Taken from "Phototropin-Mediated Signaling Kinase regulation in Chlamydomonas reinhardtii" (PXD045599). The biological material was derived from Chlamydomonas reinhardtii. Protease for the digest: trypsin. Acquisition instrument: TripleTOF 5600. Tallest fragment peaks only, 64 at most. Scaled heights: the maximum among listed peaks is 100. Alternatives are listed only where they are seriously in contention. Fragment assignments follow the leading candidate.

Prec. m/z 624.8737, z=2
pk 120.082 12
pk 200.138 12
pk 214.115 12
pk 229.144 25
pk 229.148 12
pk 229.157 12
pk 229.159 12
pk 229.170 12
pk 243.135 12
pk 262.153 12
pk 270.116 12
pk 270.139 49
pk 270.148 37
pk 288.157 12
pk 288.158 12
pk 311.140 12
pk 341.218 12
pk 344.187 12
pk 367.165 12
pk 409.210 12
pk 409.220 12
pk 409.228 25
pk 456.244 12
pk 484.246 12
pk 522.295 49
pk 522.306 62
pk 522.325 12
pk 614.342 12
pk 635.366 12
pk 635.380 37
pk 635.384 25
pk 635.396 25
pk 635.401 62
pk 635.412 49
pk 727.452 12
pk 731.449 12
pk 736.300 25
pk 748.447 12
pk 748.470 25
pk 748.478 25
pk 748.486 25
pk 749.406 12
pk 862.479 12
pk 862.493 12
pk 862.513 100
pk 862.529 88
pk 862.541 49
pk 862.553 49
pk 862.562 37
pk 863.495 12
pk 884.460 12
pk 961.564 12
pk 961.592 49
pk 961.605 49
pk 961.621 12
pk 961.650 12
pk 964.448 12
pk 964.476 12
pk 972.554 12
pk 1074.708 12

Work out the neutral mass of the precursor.
1247.733 Da, calculated as (m/z − 1.00728) × 2.

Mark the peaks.
- 862.513: y7
- 522.306: y4
- 961.592: y8
- 270.148: b3-H2O
- 635.384: y5
- 748.470: y6
- 120.082: immonium F
- 262.153: y2
- 288.157: b3
- 341.218: internal NLL
- 409.220: y3
- 484.246: b5-NH3
- 614.342: b6
- 731.449: y6-NH3

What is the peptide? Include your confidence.
SSLVNLLLFSR - 0.99

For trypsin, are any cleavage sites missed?
The peptide contains none.

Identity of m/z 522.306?
The peak at m/z 522.306 is assigned to y4, which represents the last 4 residues (LFSR), charge 1+.